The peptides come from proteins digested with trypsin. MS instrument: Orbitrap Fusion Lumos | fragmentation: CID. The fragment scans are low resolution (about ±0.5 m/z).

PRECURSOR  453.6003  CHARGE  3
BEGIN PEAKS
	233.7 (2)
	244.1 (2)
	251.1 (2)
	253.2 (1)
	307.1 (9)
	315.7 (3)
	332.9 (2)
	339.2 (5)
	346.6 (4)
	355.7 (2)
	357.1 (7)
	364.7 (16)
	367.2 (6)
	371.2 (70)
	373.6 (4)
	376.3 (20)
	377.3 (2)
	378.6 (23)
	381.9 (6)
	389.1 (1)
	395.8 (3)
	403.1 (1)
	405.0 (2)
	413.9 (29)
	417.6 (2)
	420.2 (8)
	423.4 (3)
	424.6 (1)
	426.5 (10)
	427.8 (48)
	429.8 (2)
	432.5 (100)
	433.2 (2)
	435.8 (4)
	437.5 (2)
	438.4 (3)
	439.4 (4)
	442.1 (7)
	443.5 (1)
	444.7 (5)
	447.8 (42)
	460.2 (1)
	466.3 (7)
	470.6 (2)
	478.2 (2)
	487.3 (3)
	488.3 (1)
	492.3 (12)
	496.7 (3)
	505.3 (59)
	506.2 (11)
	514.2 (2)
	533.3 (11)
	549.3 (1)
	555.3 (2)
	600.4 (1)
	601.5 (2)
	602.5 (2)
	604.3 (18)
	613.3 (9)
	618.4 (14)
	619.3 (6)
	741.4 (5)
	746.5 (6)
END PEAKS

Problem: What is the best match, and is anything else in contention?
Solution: [+229.1629]-HVM[+15.9949]QLEK[+229.1629]
Match confidence: confident, 99%
Lower-ranked matches: none close

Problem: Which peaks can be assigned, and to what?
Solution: 307.1 = b3²⁺ | 339.2 = a1 | 364.7 = y4-H2O²⁺ | 367.2 = b1 | 371.2 = b4²⁺ | 376.3 = y1 | 377.3 = y1+i | 427.8 = b5²⁺ | 466.3 = b2 | 487.3 = y2-H2O | 492.3 = b6²⁺ | 496.7 = y6²⁺ | 505.3 = y2 | 506.2 = y2+i | 613.3 = b3 | 618.4 = y3 | 619.3 = y3+i | 741.4 = b4 | 746.5 = y4

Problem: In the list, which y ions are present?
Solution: y1, y2, y3, y4 and y6.

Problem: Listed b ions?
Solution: b1, b2, b3, b4, b5 and b6.

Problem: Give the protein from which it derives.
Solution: AT-rich interactive domain-containing protein 2 (ARID2, Q68CP9), residues 189 to 195.